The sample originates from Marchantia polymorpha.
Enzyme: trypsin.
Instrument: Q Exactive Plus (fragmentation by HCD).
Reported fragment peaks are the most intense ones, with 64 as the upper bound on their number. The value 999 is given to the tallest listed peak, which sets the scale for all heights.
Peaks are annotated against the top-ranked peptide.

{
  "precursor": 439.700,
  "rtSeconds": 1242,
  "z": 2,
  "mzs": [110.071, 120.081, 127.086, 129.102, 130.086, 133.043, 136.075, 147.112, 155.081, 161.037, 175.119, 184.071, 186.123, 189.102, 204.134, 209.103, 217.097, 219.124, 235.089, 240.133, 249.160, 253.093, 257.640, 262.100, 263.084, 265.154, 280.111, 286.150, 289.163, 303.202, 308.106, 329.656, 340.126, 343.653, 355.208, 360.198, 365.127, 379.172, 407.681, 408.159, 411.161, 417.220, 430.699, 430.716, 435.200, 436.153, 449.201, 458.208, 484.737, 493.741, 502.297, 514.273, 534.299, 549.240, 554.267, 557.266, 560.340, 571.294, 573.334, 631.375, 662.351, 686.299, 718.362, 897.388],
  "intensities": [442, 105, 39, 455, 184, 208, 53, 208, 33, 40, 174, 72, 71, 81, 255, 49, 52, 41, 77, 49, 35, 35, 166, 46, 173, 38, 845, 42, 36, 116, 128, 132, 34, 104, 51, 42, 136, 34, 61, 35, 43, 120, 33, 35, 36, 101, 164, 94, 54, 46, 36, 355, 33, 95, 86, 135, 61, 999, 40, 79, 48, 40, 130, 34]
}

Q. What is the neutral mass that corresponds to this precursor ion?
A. The expression (m/z − 1.00728) × 2 evaluates to 877.385 Da.

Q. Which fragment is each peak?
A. 175.119 y1 +R | 289.163 y2 +N | 360.198 y3 +A | 417.220 y4 +G | 514.273 y5 +P | 257.640 y5^2 | 571.294 y6 +G | 286.150 y6^2 | 718.362 y7 +F | 308.106 b2 +C[Carbamidomethyl]F | 365.127 b3 +G | 554.267 y6-NH3 | 133.043 a1 | 280.111 a2 | 430.699 precursor-H2O^2 | 127.086 GP-CO internal | 155.081 GP internal | 120.081 immonium F

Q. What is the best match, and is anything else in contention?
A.
  C[Carbamidomethyl]FGPGANR - secure

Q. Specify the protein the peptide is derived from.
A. Pectinesterase (AXG93_2931s1060, A0A176VVN6), residues 333 to 340.

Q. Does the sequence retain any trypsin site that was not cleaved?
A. None present.

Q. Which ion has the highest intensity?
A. The ion observed at m/z 571.294 is y6. It represents the last 6 residues (GPGANR), charge 1+.

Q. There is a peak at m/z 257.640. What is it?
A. Ion: y5^2. m/z: 257.640. Corresponds to the last 5 residues (PGANR), charge 2+.